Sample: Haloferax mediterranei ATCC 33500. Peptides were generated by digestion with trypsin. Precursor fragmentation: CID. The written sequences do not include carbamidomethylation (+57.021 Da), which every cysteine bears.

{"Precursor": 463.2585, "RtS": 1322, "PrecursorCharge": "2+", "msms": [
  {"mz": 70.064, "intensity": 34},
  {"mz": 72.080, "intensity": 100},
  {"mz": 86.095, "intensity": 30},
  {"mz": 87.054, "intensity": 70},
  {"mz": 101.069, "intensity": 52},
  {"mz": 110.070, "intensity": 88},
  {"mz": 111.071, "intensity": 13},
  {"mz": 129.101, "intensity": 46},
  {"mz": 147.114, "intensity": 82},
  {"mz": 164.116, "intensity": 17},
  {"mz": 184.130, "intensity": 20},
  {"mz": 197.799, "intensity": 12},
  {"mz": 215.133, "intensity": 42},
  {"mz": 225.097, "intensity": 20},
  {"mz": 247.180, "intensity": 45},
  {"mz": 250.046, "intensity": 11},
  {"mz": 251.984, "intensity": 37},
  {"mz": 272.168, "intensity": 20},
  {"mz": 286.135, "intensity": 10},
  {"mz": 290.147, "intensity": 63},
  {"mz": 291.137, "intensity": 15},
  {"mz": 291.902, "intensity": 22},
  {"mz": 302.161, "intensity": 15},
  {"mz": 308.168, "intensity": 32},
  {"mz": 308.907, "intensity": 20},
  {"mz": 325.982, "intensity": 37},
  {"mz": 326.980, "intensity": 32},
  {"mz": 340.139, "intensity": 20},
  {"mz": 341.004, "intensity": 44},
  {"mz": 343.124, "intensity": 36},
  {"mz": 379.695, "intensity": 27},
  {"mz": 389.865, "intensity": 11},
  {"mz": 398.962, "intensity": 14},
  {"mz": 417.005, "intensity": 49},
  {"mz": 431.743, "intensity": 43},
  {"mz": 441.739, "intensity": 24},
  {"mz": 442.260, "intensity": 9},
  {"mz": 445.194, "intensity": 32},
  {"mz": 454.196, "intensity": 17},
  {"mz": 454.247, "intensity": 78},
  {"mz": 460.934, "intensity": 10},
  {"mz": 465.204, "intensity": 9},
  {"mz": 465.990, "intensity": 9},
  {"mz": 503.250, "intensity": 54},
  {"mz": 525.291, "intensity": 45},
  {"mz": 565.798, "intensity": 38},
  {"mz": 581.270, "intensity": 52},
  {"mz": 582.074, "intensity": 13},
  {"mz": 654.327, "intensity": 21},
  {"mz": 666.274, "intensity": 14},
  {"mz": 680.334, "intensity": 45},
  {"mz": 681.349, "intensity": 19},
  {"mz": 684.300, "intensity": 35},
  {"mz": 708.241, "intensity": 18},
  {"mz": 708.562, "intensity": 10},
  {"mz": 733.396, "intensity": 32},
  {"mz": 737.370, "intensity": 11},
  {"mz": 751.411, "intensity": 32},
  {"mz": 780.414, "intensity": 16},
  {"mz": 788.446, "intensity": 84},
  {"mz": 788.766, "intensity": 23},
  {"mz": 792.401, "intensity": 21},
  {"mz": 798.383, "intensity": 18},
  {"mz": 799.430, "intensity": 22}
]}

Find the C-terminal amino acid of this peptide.
Lysine, written K.

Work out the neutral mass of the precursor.
The value is 924.502 Da, the product of (m/z − 1.00728) and 2.

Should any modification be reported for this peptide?
No modifications to list.

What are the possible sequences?
HSLENVVK
Probability correct: 95%

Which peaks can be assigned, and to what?
147.114 = y1 | 788.446 = y7 | 225.097 = b2 | 581.270 = b5 | 291.137 = b5²⁺ | 680.334 = b6 | 129.101 = y1-H2O | 442.260 = y4-NH3 | 454.247 = p-H2O²⁺ | 72.080 = imm V | 86.095 = imm L/I | 87.054 = imm N | 110.070 = imm H

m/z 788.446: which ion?
mz=788.446; ion=y7; description=the last 7 residues (SLENVVK), charge 1+

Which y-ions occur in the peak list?
y1 and y7.

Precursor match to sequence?
The theoretical m/z is 463.2587, which gives an error of -0.5 ppm.

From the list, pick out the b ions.
b2, b5 and b6.